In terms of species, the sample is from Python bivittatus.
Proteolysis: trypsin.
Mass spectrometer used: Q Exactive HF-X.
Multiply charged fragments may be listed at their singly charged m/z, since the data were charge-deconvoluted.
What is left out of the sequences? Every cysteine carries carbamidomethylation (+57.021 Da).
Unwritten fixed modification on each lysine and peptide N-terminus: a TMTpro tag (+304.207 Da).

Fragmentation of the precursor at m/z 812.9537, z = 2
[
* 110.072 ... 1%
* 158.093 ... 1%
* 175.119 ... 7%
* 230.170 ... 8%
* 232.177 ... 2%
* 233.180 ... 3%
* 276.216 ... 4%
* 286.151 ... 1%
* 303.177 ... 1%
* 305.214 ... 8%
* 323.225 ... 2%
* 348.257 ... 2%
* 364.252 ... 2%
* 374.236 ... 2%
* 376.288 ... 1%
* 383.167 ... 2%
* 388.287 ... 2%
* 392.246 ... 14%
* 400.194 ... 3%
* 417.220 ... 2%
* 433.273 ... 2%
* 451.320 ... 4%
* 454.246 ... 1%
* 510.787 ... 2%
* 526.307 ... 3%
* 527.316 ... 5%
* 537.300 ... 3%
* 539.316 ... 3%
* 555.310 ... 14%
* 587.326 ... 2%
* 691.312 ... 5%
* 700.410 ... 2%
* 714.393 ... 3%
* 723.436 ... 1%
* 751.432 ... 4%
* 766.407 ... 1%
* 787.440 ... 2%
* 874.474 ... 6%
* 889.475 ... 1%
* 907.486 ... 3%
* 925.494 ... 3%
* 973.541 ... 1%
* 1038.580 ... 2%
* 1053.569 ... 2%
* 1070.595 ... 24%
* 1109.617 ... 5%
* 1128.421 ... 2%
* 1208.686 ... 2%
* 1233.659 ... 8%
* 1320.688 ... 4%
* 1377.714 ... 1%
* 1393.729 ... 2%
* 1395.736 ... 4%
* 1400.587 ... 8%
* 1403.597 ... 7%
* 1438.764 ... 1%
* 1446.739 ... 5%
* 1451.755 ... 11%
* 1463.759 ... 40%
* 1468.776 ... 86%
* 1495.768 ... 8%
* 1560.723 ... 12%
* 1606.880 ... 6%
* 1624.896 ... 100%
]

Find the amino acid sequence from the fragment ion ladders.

Since the precursor at m/z 812.9537 has charge 2+, its neutral mass is 1623.893 Da.

The y ions, taken from the C-terminus, build up from water plus a proton (19.018):
y1 175.119: +156.101 = R
y2 303.177: +128.058 = Q
y3 417.220: +114.043 = N
y5 587.326: +170.106 = possibly A + V, or G + L/I (order not shown)
y6 700.410: +113.084 = L/I
y7 787.440: +87.030 = S
y8 874.474: +87.034 = S
y9 973.541: +99.067 = V
y10 1070.595: +97.054 = P
y11 1233.659: +163.064 = Y
Subtract the last y ion from the whole peptide (MH+): 391.24 = S with the terminal +304.21

b series, reading in from the N-terminus, initial value a proton (1.007):
b1 392.246: +391.239 = S with the terminal +304.21
b2 555.310: +163.064 = Y
b4 751.432: +196.122 = possibly P + V (order not shown)
b6 925.494: +174.062 = maybe S + S
b7 1038.580: +113.086 = L/I
b8 1109.617: +71.037 = A
b9 1208.686: +99.069 = V
MH+ - H2O - last b ion: 398.20 = an unread stretch

The spectrum matches SYPVSSLAVNQR, whose calculated mass is 1623.891 Da. The mass differences alone cannot distinguish L from I.

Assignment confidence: 99%
Peaks accounted for: 158.093 y1-NH3; 175.119 y1; 286.151 y2-NH3; 303.177 y2; 305.214 cleaved tag; 364.252 a1; 392.246 b1; 400.194 y3-NH3; 417.220 y3; 527.316 a2; 537.300 b2-H2O; 555.310 b2; 587.326 y5; 700.410 y6; 723.436 a4; 751.432 b4; 787.440 y7; 874.474 y8; 907.486 b6-H2O; 925.494 b6; 973.541 y9; 1038.580 b7; 1053.569 y10-NH3; 1070.595 y10; 1109.617 b8; 1208.686 b9; 1233.659 y11; 1624.896 precursor